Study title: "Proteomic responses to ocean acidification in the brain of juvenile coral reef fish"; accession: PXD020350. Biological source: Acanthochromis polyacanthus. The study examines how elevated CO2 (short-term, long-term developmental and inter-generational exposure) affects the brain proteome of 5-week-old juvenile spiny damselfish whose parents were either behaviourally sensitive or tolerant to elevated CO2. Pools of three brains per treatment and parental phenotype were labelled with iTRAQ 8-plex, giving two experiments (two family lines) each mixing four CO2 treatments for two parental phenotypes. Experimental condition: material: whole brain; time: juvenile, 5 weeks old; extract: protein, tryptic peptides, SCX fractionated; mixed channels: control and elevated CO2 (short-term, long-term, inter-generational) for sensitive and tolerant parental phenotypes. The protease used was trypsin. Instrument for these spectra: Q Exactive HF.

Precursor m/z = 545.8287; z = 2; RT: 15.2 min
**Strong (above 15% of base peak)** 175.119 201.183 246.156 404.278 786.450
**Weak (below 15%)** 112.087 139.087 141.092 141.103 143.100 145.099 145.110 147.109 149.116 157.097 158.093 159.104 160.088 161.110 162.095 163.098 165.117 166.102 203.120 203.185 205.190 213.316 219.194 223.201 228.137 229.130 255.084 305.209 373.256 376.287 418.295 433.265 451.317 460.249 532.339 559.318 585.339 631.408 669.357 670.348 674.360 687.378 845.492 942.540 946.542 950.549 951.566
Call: (itraq8)-VQVVDAR, very strong, 99%
Mods: an iTRAQ 8-plex tag on the N-terminus
Elemental formula: C40[13C]7H83N14[15N]O14
Calculated mass: 1089.6449 Da
Precursor mass error: -1.9 ppm
Intensity explained: 49%
Bond coverage: 5 of 6
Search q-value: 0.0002
Assignments: 112.087: Imm-R-NH3, 158.093: y1-NH3, 175.119: y1, 229.130: y2-NH3, 246.156: y2, 376.287: a1, 404.278: b1, 460.249: y4, 532.339: b2, 559.318: y5, 631.408: b3, 669.357: y6-H2O, 670.348: y6-NH3, 687.378: y6, 845.492: b5